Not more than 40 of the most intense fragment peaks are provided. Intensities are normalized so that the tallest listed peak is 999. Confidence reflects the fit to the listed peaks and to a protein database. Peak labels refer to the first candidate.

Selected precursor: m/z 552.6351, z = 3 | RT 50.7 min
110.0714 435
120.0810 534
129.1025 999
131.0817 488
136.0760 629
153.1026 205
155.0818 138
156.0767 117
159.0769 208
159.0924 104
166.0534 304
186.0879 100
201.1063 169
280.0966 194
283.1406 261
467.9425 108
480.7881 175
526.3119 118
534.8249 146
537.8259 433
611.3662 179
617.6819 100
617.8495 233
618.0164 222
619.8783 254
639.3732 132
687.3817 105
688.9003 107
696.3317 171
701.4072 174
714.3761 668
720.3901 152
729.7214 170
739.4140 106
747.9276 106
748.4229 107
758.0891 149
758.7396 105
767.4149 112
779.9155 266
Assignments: 166.0534 [y1 +M[+15.9949]] | 280.0966 [y2 +N] | 480.7881 [y8++] | 687.3817 [y12++] | 779.9155 [y14++ +GQ] | 155.0818 [b2 +PG] | 283.1406 [b3 +Q] | 696.3317 [b7] | 639.3732 [b12++] | 688.9003 [b13++ +V] | 747.9276 [y14-CH4SO++] | 748.4229 [y14-CH4SO++ isotope]
Assignment: PGQLNADLRKLAVNM[+15.9949] (confidence 99%)
Modifications: oxidation on M15
Molecular formula: C70H122N22O22S
Calculated mass: 1654.8825 Da
Mass error: +0.6 ppm
Matched intensity: 22%
Stretches of unproven order: L4-D7, L8-A12

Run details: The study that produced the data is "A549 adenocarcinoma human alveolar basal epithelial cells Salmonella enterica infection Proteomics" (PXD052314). Species listed for the study: Escherichia coli and Homo sapiens. No protease step here; the peptides were measured undigested. Which instrument and fragmentation? Orbitrap Exploris 480 and HCD.